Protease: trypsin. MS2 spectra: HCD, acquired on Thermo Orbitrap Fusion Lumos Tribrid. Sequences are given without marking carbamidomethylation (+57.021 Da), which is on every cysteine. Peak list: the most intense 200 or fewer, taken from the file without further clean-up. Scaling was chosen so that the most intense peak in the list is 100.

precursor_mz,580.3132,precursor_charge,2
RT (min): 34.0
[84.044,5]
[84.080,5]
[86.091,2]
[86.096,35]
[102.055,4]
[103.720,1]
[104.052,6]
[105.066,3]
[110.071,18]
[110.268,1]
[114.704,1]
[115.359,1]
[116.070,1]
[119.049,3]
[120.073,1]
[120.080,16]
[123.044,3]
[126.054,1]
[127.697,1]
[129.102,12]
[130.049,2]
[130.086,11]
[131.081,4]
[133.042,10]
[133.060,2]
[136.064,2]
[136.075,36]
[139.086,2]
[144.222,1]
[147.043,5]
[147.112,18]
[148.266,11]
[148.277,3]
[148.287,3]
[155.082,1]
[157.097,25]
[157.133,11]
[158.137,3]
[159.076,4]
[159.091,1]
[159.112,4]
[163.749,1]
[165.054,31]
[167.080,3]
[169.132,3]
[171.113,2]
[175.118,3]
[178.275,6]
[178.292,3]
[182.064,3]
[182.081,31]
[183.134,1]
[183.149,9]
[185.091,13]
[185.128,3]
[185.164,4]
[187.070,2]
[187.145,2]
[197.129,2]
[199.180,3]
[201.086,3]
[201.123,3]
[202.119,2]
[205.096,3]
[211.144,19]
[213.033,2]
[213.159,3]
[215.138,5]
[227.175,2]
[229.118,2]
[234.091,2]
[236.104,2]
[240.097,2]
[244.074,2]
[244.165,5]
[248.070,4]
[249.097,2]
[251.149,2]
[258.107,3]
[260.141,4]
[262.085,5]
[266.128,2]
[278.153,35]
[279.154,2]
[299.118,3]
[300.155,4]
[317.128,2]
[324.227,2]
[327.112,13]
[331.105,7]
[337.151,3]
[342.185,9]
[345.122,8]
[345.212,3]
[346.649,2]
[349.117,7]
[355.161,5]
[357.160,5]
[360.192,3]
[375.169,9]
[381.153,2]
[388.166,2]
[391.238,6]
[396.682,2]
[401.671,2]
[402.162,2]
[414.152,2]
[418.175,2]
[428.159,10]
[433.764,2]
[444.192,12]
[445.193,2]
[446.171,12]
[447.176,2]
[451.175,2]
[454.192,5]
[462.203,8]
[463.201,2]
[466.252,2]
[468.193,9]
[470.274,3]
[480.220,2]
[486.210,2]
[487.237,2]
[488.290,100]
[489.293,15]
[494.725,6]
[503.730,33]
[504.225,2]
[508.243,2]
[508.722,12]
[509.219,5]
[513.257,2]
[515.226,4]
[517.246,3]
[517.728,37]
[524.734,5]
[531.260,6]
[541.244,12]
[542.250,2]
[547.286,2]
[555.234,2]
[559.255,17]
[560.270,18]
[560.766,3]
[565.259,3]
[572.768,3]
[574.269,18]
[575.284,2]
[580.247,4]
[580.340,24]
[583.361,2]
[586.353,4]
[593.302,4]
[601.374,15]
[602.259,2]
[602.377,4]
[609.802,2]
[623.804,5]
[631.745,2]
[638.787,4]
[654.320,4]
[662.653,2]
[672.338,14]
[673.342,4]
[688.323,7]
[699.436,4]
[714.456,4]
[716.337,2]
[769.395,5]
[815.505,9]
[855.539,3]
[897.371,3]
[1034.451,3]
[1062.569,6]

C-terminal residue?
Lysine, written K.

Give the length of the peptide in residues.
Its length is 10 residues.

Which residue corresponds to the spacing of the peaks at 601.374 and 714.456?
The observed gap, 113.082, agrees with the residue mass of leucine or isoleucine (L/I), 113.084.

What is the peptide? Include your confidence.
PSCTIIPLMK
Confidence: high, 99%
Alternatives: nothing close

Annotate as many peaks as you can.
* 84.080 = immonium K-NH3
* 86.096 = immonium L/I
* 104.052 = immonium M
* 129.102 = y1-H2O
* 130.086 = y1-NH3
* 133.042 = immonium C(cam)
* 147.112 = y1
* 157.097 = a2
* 167.080 = b2-H2O
* 185.091 = b2
* 260.141 = y2-H2O
* 278.153 = y2
* 279.154 = y2 M+1
* 317.128 = a3
* 324.227 = int IIP
* 327.112 = b3-H2O
* 331.105 = int SCT-H2O
* 342.185 = int PLM
* 345.122 = b3
* 349.117 = int SCT
* 357.160 = int CTI-H2O
* 375.169 = int CTI
* 391.238 = y3
* 418.175 = a4
* 428.159 = b4-H2O
* 446.171 = b4
* 447.176 = b4 M+1
* 462.203 = int SCTI
* 488.290 = y4
* 489.293 = y4 M+1
* 531.260 = a5
* 541.244 = b5-H2O
* 542.250 = b5-H2O M+1
* 559.255 = b5
* 601.374 = y5
* 602.377 = y5 M+1
* 672.338 = b6
* 673.342 = b6 M+1
* 714.456 = y6
* 769.395 = b7
* 815.505 = y7
* 1062.569 = y9

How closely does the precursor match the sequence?
The calculated m/z is 580.3143, so the error is -1.9 ppm.

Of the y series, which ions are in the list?
y1, y2, y3, y4, y5, y6, y7 and y9.